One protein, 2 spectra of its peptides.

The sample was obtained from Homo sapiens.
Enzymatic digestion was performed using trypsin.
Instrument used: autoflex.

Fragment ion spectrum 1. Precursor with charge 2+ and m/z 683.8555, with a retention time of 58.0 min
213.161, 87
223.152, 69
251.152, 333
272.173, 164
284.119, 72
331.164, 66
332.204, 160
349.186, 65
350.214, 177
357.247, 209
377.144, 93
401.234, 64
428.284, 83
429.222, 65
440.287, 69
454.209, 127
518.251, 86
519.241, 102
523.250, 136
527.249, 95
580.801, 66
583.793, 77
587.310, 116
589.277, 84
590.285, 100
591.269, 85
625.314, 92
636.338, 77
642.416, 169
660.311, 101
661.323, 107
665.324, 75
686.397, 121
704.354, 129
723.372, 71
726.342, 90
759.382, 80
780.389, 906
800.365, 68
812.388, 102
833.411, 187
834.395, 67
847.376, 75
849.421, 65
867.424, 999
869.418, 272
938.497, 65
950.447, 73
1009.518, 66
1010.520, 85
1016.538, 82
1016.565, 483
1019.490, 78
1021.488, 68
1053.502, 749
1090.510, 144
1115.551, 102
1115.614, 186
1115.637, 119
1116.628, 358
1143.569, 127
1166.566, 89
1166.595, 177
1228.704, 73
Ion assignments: 349.186 y3 +AMK, 523.250 y5 +SS, 636.338 y6 +L, 723.372 y7 +S, 780.389 y8 +G, 867.424 y9 +S, 1053.502 y10 +W, 527.249 y10(2+), 1166.595 y11 +L, 583.793 y11(2+), 587.310 b5, 849.421 y9-18, 518.251 y10-18(2+), 625.314 y12-18(2+)
Proposed peptide: VTLWSGSLSSAMK
Confidence: 99%
Probable co-eluting peptide: HIVPAC(cam)FLAPLK, 2+, precursor 683.39. Ions: 251.152 b2, 357.247 y3, 428.284 y4, 1009.518 b9, 1228.704 y11

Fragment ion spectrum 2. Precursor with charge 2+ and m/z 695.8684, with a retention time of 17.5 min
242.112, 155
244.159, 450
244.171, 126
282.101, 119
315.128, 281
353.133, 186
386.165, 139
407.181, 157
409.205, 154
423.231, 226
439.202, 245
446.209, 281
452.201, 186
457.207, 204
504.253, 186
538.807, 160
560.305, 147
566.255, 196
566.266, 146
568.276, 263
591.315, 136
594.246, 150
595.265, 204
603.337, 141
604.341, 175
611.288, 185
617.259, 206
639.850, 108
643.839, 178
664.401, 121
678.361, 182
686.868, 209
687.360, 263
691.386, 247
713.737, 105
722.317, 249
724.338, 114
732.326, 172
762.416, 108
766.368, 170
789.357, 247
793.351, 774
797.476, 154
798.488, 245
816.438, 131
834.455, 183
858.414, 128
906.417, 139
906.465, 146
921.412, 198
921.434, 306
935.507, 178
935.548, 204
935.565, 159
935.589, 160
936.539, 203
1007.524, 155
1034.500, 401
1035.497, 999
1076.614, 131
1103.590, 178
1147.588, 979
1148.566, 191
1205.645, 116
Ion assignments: 244.159 y2 +PK, 797.476 y7, 1076.614 y10 +AAH, 538.807 y10(2+), 1205.645 y11 +E, 603.337 y11(2+), 315.128 b3 +NAE, 386.165 b4 +A, 457.207 b5 +A, 722.317 b7 +HQ, 793.351 b8 +A, 921.412 b9 +Q, 1034.500 b10 +L, 1147.588 b11 +I, 439.202 b5-18, 452.201 b9-18(2+), 686.868 prec-18(2+), 687.360 prec-17(2+)
Proposed peptide: NAEAAHQAQLIPK
Confidence: 99%

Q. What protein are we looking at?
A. WD repeat- and FYVE domain-containing protein 4 (WDFY4, Q6ZS81).